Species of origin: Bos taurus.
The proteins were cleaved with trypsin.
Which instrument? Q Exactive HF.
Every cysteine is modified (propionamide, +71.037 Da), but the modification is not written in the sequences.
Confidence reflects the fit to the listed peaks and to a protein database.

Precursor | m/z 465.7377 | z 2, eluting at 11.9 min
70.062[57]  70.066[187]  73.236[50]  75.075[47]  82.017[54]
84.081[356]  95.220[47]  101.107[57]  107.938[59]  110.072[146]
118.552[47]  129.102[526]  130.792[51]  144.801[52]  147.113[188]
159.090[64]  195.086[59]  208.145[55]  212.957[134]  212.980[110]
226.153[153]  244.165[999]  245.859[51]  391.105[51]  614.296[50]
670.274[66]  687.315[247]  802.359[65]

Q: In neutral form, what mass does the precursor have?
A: 929.461 Da, which is the difference m/z − 1.00728 multiplied by 2.

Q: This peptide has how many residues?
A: Peptide length = 7 residues.

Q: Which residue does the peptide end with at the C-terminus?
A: It is lysine (K).

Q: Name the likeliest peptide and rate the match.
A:
1. KWEQDPK (prob. 95%)

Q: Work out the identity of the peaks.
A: {"imm P": 70.066, "imm K-NH3": 84.081, "a1": 101.107, "y1-H2O": 129.102, "y1": 147.113, "imm W": 159.090, "y2-H2O": 226.153, "y2": 244.165, "b5-NH3": 670.274, "b5": 687.315, "y6": 802.359}

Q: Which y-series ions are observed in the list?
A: y1, y2 and y6.